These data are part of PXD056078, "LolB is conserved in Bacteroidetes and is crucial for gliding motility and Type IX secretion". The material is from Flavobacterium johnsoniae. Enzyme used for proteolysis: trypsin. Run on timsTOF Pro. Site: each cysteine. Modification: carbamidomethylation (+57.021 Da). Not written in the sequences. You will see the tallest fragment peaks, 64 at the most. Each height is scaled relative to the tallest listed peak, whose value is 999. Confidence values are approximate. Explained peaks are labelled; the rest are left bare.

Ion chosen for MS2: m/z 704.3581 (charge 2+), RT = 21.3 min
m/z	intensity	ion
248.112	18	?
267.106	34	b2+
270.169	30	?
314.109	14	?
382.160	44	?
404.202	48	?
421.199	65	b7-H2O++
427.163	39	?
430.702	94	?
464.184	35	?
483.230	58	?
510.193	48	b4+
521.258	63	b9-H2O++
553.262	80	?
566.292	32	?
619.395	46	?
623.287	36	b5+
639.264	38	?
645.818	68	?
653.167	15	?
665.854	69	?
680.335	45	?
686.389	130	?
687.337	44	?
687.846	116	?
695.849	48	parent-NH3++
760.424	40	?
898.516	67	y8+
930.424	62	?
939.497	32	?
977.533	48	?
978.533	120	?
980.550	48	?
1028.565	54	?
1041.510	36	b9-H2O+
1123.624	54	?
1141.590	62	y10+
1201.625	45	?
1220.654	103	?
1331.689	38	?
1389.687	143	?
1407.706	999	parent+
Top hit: EHNEIVHSIMAK
Probability correct: 90%
Next best: none close
Molecular formula: C60H98N18O19S
Calculated mass: 1406.6976 Da
Matched intensity: 44%
Bond coverage: 3 of 11
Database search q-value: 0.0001
Source protein: 4Fe-4S ferredoxin (BKM63_20355, A0A1J7BNN0)
Residues: 91-102
Observed mass: 1406.702 Da
Order not fixed by the main ion series: E1-H2, N3-E4, V6-K12